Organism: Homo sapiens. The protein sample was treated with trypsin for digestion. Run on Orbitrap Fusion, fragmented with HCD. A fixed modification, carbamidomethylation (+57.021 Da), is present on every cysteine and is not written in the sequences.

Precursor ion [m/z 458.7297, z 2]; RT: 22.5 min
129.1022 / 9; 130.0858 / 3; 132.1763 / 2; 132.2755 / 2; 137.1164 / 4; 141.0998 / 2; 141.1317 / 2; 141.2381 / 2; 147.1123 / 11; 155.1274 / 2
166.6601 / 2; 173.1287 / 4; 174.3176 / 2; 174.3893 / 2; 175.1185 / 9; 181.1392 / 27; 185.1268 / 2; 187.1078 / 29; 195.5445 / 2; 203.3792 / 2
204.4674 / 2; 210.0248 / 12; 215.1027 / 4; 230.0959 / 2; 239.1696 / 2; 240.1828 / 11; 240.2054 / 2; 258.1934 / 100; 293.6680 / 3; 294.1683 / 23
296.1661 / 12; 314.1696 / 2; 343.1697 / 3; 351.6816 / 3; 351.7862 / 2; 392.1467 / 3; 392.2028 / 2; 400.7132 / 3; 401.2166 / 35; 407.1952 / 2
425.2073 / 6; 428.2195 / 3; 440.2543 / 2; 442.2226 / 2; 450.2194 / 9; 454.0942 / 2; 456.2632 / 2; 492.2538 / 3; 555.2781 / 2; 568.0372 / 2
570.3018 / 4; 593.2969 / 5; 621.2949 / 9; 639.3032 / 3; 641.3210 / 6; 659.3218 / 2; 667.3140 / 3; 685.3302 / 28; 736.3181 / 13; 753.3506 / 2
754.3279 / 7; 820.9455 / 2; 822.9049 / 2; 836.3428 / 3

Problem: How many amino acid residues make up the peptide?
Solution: Length: 7 residues.

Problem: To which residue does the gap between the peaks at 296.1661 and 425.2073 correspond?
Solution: Observed difference: 129.0412. Matching residue: glutamate (E). Residue mass: 129.0426.

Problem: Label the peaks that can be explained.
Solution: y1 (181.1392); y2 (296.1661); y3 (425.2073); y4++ (294.1683); y5++ (351.6816); y6++ (401.2166); b2 (215.1027); b4 (492.2538); b5 (621.2949); b6 (736.3181); y3-H2O (407.1952); y4-NH3 (570.3018); y5-NH3 (685.3302); y5-NH3++ (343.1697); a2 (187.1078); a5 (593.2969); p-NH3++ (450.2194)

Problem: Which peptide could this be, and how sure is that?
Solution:
  DVDR(+6)EDR(+6), probability 99%

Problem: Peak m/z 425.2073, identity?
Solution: The peak at m/z 425.2073 is assigned to y3, which represents the last 3 residues (EDR), charge 1+.

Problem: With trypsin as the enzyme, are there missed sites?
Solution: Missed sites: 0.